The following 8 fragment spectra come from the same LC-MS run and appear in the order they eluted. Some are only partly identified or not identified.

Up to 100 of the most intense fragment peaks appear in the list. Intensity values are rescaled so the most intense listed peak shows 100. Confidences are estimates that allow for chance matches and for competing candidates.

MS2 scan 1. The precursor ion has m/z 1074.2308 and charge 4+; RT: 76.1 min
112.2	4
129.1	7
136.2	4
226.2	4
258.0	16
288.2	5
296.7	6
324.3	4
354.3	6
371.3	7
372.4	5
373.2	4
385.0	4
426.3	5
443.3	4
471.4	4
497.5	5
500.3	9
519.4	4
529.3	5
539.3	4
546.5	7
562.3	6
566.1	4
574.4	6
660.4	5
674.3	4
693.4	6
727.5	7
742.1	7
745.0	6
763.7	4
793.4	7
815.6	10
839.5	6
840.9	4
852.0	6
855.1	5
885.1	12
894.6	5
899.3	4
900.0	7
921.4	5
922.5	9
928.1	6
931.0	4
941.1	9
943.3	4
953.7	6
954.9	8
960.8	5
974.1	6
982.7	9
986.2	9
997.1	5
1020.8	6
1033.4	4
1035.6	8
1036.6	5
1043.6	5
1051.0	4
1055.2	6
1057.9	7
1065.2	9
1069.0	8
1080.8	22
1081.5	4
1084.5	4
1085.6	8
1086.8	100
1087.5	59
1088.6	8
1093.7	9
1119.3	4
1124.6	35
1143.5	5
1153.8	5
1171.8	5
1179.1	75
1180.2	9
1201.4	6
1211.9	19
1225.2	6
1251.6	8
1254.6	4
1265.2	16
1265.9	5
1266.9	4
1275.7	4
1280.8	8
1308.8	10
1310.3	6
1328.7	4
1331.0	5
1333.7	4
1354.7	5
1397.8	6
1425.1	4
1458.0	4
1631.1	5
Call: GAEIEC(+57.02)VYIPGDDRGTLC(+57.02)VSSQVGC(+57.02)TLTC(+57.02)SFC(+57.02)HTGTQR picked at isotope +2 [0.85]
Calculated mass: 4290.8861 Da
Measured neutral mass: 4292.894 Da (M+2 peak)
Annotated peaks: 562.3 (y5), 1093.7 (y9), 1354.7 (y11), 1143.5 (y20^2+), 1086.8 (y29^3+), 1124.6 (y30^3+), 1211.9 (y32^3+), 1265.2 (y33^3+), 129.1 (b2), 258.0 (b3), 371.3 (b4), 500.3 (b5), 660.4 (b6), 922.5 (b8), 1035.6 (b9), 443.3 (y4-18), 1080.8 (y29-18^3+), 136.2 (Imm-Y), 1036.6 (b9 isotope)

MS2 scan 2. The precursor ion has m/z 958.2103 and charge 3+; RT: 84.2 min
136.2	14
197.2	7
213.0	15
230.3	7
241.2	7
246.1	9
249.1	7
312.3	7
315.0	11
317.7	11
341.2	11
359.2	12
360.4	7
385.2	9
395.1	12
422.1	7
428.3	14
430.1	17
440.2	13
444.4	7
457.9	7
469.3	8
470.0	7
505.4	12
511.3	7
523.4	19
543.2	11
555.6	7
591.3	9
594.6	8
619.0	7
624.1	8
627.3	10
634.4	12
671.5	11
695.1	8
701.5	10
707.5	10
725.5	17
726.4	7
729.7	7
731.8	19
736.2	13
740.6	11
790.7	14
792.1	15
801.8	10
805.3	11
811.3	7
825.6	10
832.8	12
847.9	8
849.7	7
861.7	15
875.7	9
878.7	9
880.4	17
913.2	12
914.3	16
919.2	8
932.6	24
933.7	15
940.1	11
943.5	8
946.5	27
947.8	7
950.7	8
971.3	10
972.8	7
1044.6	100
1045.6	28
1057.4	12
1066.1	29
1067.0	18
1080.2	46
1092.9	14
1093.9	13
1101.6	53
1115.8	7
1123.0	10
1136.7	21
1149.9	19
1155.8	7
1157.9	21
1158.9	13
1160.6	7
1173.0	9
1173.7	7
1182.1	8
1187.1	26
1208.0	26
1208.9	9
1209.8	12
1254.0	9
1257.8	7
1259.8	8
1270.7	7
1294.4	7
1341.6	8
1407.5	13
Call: VGSTLTIAPYVVKDK(+43.01)VIIGSSGAELGVR [0.20]; or VGSTLTIAPYVVK(+43.01)DKVIIGSSGAELGVR [0.15]
The peaks do not settle the modification site.
Measured neutral mass: 2871.609 Da
Annotated peaks, assuming the first: 444.4 (y4), 701.5 (y7), 932.6 (y10), 523.4 (y11^2+), 1257.8 (y13), 591.3 (y17^3+), 624.1 (y18^3+), 1101.6 (y21^2+), 1157.9 (y22^2+), 971.3 (b18^2+), 627.3 (y6-17), 440.2 (b5-18), 725.5 (b8-18), 1173.7 (a12), 136.2 (Imm-Y), 726.4 (b8-18 isotope), 933.7 (y10 isotope)

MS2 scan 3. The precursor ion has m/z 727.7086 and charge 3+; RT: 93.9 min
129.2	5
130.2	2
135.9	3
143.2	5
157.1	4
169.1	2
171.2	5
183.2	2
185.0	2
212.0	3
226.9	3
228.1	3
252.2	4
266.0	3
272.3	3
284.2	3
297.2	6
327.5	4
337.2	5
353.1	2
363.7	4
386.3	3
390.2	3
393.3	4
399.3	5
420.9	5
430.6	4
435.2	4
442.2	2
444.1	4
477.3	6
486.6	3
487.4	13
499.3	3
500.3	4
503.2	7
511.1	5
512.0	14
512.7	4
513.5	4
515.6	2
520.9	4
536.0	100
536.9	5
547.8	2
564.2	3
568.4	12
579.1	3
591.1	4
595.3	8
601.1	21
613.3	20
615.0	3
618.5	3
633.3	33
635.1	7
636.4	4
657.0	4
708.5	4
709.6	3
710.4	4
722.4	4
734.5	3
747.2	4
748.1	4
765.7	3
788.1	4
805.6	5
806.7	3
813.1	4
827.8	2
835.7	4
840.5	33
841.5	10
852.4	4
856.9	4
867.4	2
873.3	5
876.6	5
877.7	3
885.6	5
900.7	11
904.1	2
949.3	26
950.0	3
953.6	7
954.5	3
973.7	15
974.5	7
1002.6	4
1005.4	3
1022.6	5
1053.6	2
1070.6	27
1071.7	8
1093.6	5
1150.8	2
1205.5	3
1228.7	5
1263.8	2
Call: (+43.01)-AHFTLLNISAPPAAVAEMER [0.85]
Calculated mass: 2180.1048 Da
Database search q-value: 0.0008
Measured neutral mass: 2180.104 Da
Annotated peaks: 435.2 (y3), 734.5 (y6), 876.6 (y8), 973.7 (y9), 487.4 (y9^2+), 1070.6 (y10), 536.0 (y10^2+), 1228.7 (y12), 615.0 (y12^2+), 252.2 (b2), 399.3 (b3), 500.3 (b4), 613.3 (b5), 840.5 (b7), 953.6 (b8), 595.3 (b5-18), 1022.6 (b9-18), 512.0 (b9-18^2+), 877.7 (y8 isotope), 954.5 (b8 isotope), 974.5 (y9 isotope), 1071.7 (y10 isotope)

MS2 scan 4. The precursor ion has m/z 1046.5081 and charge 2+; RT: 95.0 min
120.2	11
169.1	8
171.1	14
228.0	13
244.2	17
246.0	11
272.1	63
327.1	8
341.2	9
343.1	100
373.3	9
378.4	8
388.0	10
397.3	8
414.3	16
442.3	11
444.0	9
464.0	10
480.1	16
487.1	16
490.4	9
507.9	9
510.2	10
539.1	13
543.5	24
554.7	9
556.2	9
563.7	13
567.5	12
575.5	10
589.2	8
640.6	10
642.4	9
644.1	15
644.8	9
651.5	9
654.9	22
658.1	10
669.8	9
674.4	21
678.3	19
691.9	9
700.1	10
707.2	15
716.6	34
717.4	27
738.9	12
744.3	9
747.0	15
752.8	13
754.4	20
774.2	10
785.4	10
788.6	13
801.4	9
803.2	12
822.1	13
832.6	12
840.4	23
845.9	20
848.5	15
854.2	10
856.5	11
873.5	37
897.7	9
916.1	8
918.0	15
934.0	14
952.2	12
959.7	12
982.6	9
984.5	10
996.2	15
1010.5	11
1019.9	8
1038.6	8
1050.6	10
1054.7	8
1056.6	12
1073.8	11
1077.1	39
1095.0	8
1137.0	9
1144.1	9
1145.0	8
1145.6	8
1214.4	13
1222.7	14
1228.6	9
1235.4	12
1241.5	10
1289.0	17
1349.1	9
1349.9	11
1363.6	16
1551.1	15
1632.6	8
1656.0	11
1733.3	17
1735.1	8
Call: DVGAVTDGWNGFGVLN(+0.98)TAAAR [0.70]
Measured neutral mass: 2091.002 Da
Annotated peaks: 717.4 (y7), 873.5 (y9), 272.1 (b3), 343.1 (b4), 442.3 (b5), 244.2 (a3), 414.3 (a5)

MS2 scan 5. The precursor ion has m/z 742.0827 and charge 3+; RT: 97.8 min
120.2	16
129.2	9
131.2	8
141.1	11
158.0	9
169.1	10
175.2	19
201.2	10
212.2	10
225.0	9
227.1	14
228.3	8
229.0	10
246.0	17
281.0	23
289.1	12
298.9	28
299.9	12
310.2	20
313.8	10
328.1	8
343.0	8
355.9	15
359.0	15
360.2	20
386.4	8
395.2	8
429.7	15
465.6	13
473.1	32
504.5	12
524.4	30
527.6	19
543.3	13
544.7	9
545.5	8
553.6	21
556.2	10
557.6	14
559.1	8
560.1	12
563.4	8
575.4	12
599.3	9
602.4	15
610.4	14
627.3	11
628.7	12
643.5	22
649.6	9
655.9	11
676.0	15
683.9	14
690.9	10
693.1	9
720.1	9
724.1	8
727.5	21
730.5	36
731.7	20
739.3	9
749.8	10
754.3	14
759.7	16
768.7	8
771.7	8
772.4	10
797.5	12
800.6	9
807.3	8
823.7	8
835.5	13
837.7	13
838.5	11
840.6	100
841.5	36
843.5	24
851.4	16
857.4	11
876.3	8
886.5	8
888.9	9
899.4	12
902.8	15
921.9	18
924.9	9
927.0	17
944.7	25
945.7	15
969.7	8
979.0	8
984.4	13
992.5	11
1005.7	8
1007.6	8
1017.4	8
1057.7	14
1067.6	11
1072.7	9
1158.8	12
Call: (+43.01)-IVRDVTIPETITIQELANR [0.85]
Calculated mass: 2223.2223 Da
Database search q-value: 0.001
Measured neutral mass: 2223.226 Da
Annotated peaks: 175.2 (y1), 289.1 (y2), 360.2 (y3), 602.4 (y5), 730.5 (y6), 843.5 (y7), 944.7 (y8), 473.1 (y8^2+), 1057.7 (y9), 1158.8 (y10), 693.1 (y12^2+), 749.8 (y13^2+), 313.8 (b5^2+), 727.5 (b6), 840.6 (b7), 395.2 (b3-17), 129.2 (a1), 841.5 (b7 isotope), 945.7 (y8 isotope)

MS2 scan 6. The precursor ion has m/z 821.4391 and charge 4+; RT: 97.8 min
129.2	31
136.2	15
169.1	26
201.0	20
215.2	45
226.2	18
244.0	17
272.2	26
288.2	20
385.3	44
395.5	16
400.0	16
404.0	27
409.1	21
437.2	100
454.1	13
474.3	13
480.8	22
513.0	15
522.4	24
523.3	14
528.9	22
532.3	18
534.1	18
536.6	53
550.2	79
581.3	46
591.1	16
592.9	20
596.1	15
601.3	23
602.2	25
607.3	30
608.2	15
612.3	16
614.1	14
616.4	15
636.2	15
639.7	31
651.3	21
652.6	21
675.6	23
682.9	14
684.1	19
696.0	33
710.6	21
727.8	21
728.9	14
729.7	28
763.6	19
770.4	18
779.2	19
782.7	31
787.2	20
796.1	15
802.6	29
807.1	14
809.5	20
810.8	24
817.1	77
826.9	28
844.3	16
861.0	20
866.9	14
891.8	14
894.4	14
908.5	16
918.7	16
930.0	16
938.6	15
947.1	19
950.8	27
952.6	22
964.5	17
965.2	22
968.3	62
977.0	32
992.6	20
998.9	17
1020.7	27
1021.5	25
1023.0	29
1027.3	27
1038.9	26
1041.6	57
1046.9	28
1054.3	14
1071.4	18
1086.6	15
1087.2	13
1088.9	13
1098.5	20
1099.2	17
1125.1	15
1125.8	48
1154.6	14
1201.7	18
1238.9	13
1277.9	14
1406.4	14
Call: K(+43.01)AIDAAGHPALLFVDGVSSIGSLPFKADEWK [0.80]; or (+43.01)-KAIDAAGHPALLFVDGVSSIGSLPFKADEWK [0.05]
The peaks do not settle the modification site.
Measured neutral mass: 3281.727 Da
Annotated peaks, assuming the first: 1020.7 (y8), 696.0 (y12^2+), 861.0 (y16^2+), 918.7 (y17^2+), 968.3 (y18^2+), 1041.6 (y19^2+), 1154.6 (y21^2+), 1238.9 (y23^2+), 1201.7 (b12), 810.8 (b16^2+), 947.1 (b19^2+), 129.2 (y1-18), 215.2 (a2), 639.7 (y11^2+ or y18-18^3+), 817.1 (precursor-18^4+)

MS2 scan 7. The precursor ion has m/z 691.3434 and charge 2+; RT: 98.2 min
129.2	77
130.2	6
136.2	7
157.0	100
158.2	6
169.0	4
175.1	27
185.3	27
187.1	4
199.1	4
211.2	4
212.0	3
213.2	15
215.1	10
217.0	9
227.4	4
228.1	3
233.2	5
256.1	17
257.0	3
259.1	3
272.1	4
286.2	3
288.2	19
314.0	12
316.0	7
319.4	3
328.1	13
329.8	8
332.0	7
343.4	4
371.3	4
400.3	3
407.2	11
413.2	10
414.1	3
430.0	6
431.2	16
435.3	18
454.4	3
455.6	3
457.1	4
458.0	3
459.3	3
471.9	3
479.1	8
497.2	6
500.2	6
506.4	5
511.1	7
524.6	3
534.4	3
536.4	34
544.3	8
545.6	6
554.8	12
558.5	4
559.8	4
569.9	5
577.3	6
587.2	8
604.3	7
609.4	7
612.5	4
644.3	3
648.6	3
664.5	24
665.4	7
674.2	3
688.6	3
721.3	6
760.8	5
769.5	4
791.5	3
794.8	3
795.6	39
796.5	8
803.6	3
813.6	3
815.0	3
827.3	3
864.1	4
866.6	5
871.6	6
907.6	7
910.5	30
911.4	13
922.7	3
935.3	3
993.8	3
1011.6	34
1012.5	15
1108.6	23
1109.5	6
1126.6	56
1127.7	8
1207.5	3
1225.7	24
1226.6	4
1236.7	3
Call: (+43.01)-LVDTDMQTFIR [0.75]
Measured neutral mass: 1380.672 Da
Annotated peaks: 175.1 (y1), 288.2 (y2), 435.3 (y3), 536.4 (y4), 664.5 (y5), 795.6 (y6), 910.5 (y7), 1011.6 (y8), 1126.6 (y9), 1225.7 (y10), 157.0 (b1), 371.3 (b3), 1207.5 (b10), 1108.6 (y9-18), 554.8 (y9-18^2+), 454.4 (b4-18), 129.2 (a1), 665.4 (y5 isotope), 796.5 (y6 isotope), 911.4 (y7 isotope), 1012.5 (y8 isotope), 1127.7 (y9 isotope), 1226.6 (y10 isotope)

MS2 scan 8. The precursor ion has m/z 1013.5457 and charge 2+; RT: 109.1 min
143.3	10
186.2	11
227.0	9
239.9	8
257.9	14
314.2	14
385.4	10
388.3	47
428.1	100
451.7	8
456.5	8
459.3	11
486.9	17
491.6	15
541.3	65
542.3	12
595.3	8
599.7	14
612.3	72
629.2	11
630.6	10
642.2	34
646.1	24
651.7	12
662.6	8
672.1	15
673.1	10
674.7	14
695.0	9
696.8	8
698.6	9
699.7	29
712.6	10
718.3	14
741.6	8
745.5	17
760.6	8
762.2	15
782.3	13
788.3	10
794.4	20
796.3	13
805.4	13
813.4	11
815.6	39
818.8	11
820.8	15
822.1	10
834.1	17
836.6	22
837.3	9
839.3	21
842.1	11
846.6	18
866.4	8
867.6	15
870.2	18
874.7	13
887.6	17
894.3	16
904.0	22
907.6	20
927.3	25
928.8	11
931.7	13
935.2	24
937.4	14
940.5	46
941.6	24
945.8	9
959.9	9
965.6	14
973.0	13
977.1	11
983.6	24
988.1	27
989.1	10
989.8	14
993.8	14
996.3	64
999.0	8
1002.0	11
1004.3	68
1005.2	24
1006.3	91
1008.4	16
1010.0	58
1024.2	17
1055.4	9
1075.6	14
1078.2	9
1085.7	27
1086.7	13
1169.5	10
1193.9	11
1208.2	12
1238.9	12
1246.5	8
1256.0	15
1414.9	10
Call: (+43.01)-AALELAEQAGTLGDLAALQK [0.90]
Calculated mass: 2025.0742 Da
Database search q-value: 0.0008
Measured neutral mass: 2025.077 Da
Annotated peaks: 388.3 (y3), 459.3 (y4), 815.6 (y8), 1086.7 (y11), 428.1 (b4), 541.3 (b5), 612.3 (b6), 940.5 (b9), 1004.3 (precursor-18^2+), 542.3 (b5 isotope), 941.6 (b9 isotope)

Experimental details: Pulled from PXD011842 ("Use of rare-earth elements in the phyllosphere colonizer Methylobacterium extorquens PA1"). Sample species: Methylorubrum extorquens PA1. Sample conditions: strain: PA1; material: bacterial cells. The proteins were cleaved with trypsin. Instrument and fragmentation method: Orbitrap Fusion, HCD. Fragments were measured at unit resolution, so match them within 0.5 m/z.